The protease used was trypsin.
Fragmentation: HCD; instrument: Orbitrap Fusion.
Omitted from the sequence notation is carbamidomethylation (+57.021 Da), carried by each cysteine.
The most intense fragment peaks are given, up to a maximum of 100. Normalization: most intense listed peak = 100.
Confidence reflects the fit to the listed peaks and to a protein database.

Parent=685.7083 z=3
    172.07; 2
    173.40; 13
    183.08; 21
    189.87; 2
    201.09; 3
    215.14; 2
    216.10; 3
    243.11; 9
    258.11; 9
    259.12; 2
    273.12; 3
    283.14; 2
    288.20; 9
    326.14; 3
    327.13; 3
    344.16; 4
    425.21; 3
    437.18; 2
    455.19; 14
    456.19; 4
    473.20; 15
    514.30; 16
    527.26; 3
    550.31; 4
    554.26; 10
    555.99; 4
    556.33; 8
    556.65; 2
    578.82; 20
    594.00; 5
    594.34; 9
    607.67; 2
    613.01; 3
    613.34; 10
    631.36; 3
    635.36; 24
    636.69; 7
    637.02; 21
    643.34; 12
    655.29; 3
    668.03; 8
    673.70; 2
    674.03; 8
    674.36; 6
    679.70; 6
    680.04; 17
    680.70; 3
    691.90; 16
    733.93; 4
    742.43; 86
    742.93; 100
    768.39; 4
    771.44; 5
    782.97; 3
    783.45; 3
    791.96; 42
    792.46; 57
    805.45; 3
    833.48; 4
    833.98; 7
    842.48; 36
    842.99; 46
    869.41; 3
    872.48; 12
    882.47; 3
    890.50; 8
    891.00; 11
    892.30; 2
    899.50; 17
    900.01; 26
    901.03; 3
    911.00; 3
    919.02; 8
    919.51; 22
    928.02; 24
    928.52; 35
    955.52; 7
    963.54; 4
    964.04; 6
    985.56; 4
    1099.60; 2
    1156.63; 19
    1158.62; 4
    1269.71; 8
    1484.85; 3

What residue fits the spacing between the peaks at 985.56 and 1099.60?
Here the gap is 114.04, a match for asparagine (N) with its residue mass of 114.04.

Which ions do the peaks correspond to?
288.20 is y2+ | 514.30 is y4+ | 643.34 is y5+ | 771.44 is y6+ | 872.48 is y7+ | 985.56 is y8+ | 1099.60 is y9+ | 550.31 is y9++ | 1156.63 is y10+ | 578.82 is y10++ | 1269.71 is y11+ | 635.36 is y11++ | 691.90 is y12++ | 742.43 is y13++ | 791.96 is y14++ | 842.48 is y15++ | 899.50 is y16++ | 928.02 is y17++ | 963.54 is y18++ | 201.09 is b2+ | 258.11 is b3+ | 473.20 is b5+ | 783.45 is y14-NH3++ | 833.48 is y15-H2O++ | 890.50 is y16-H2O++ | 891.00 is y16-NH3++ | 919.02 is y17-H2O++ | 919.51 is y17-NH3++ | 183.08 is b2-H2O+ | 455.19 is b5-H2O+ | 554.26 is b6-H2O+ | 768.39 is b8-H2O+ | 679.70 is parent-H2O+++ | 680.04 is parent-NH3+++ | 172.07 is internal GN | 215.14 is internal TL | 216.10 is internal NT | 243.11 is internal AGN | 273.12 is internal GNT | 344.16 is internal AGNT | 742.93 is y13++ M+1 | 792.46 is y14++ M+1 | 833.98 is y15-H2O++ M+1 | 842.99 is y15++ M+1 | 900.01 is y16++ M+1 | 928.52 is y17++ M+1 | 964.04 is y18++ M+1

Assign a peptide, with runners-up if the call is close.
[Acetyl]-SAGNTVTLIGNLTKEPELR, probability 0.99

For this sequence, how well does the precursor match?
Compared with the calculated m/z (685.7075), the error amounts to +1.1 ppm.

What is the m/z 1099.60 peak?
m/z 1099.60: y9+, the last 9 residues (NLTKEPELR), charge 1+.

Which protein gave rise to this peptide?
Single-stranded DNA-binding protein (ssb, A0A0D8FW67), residues 2 to 20.